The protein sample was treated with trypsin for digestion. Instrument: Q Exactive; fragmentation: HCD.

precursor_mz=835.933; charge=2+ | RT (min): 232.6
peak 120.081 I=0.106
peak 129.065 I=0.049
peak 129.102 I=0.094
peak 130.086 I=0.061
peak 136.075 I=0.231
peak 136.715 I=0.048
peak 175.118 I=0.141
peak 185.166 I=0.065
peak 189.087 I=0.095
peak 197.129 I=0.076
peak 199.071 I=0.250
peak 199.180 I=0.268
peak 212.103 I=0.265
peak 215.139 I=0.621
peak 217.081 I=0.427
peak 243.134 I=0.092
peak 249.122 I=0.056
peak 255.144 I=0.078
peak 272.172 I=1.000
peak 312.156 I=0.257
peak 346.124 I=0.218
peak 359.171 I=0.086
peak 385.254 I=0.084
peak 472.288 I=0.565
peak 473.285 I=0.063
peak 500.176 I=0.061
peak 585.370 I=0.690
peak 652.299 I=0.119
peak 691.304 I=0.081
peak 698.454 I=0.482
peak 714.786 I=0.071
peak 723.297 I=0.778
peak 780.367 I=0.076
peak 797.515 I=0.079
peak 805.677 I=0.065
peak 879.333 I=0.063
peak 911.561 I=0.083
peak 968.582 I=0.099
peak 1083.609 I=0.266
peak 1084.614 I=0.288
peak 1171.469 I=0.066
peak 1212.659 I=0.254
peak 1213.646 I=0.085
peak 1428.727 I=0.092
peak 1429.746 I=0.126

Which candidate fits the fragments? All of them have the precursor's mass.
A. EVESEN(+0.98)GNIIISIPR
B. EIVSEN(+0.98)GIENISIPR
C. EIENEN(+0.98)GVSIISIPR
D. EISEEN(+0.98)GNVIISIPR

Answer: D
Number of matched b and y ions: 6 for A, 7 for B, 8 for C and 13 for D.

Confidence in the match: 0.99
Assigned peaks: 175.12 = y1, 189.09 = int SE-CO, 199.07 = int SE-H2O, 215.14 = a2, 217.08 = int SE, 243.13 = b2, 255.14 = y2-NH3, 272.17 = y2, 312.16 = b3-H2O, 346.12 = int SEE, 385.25 = y3, 472.29 = y4, 585.37 = y5, 698.45 = y6, 797.52 = y7, 911.56 = y8, 968.58 = y9, 1083.61 = y10, 1084.61 = y10 iso1, 1212.66 = y11, 1428.73 = y13